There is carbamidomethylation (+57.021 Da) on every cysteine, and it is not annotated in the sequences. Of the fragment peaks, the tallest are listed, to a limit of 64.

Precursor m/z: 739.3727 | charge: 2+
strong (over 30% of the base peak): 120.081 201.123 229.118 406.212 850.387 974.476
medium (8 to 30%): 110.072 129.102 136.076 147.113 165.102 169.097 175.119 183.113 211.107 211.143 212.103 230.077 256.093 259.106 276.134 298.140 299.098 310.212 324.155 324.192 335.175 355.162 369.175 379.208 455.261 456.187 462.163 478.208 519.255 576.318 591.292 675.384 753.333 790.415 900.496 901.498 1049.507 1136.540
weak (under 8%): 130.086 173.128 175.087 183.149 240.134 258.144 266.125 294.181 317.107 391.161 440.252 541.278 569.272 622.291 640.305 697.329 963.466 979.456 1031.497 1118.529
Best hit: EVISGW(+15.99)DVGIAGMK (75%)
Observed mass: 1476.731 Da
What each peak is:
ion	m/z
y1-H2O	129.102
y1-NH3	130.086
y1	147.113
a2	201.123
b2-H2O	211.107
b2	229.118
int(ISG-H2O)	240.134
int(ISG)	258.144
b3-H2O	324.192
y3	335.175
y4	406.212
int(SGW(+15.99)D)	462.163
y6	576.318
y7	675.384
y8	790.415
y9-H2O	974.476
y10-H2O	1031.497
y10	1049.507
y11-H2O	1118.529
y11	1136.540

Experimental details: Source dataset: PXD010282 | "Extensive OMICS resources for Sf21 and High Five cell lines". Organisms in this study: Spodoptera frugiperda and Trichoplusia ni. The sample: strain: Sf21; material: cells; extract: tryptic peptides, high pH reversed-phase prefractionated; method: MaxQuant Andromeda peak list, HCD FTMS. The digestion used trypsin. Fragment m/z values are singly charged equivalents where a charge could be assigned, and as recorded otherwise.